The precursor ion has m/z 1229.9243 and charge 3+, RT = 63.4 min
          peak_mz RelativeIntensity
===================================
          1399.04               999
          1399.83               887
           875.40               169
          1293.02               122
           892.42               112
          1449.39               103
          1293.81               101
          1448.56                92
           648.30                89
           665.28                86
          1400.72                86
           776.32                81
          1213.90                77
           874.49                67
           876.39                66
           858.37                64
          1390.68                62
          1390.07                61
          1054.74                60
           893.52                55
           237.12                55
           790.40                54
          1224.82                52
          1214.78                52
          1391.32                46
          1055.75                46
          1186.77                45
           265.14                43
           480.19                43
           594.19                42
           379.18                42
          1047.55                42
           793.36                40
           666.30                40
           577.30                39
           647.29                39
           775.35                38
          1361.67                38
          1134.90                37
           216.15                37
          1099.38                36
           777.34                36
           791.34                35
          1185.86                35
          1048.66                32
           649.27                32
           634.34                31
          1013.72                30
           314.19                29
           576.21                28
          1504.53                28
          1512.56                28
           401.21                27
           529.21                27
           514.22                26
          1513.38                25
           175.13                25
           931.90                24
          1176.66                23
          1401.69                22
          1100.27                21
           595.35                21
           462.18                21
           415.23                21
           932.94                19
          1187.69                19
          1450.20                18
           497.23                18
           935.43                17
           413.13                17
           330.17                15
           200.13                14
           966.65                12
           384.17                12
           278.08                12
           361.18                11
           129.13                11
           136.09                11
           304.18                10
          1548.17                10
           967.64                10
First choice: TYNTNAQVPDSAGTATAYLCGVKANEGTVGVSAATER (near certain)
PTMs: none
Calculated monoisotopic mass: 3686.7482 Da
Mass error: +0.8 ppm
Explained intensity: 54%
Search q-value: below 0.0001
Observed mass: 3686.751 Da
Order not fixed by the main ion series: T1-Y2, P9-D10, S11-K23, A24-N25, G27-V29, G30-V31, S32-T35
Peak assignments: 136.09 [imm(Y)], 175.13 [y1], 237.12 [a2], 265.14 [b2], 304.18 [y2], 379.18 [b3], 462.18 [b4-H2O], 480.19 [b4], 529.21 [y5-H2O], 576.21 [b5-H2O], 577.30 [b5-NH3], 594.19 [b5], 595.35 [b5 iso1], 634.34 [y6], 647.29 [b6-H2O], 648.30 [b6-NH3], 649.27 [b6-NH3 iso1], 665.28 [b6], 666.30 [b6 iso1], 775.35 [b7-H2O], 776.32 [b7-NH3], 777.34 [b7-NH3 iso1], 790.40 [y8], 791.34 [y8 iso1], 793.36 [b7], 874.49 [b8-H2O], 875.40 [b8-NH3 or y18++], 892.42 [b8], 893.52 [b8 iso1], 1047.55 [y11], 1176.66 [y12], 1293.02 [y27++], 1361.67 [y14], 1399.04 [y29++], 1448.56 [y30++], 1449.39 [b29++]

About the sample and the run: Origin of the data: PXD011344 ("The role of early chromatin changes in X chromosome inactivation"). Sample organism: Mus musculus. Conditions of this sample: strain: TX1072 female embryonic stem cell line or derived clone; material: embryonic stem cell nuclear extract; extract: anti-FLAG immunoprecipitation, on-bead digest. Proteolytic enzyme: trypsin. The instrument was Orbitrap Fusion, and the fragmentation method was HCD. Fragment masses are of low resolution, good to about 0.5 m/z.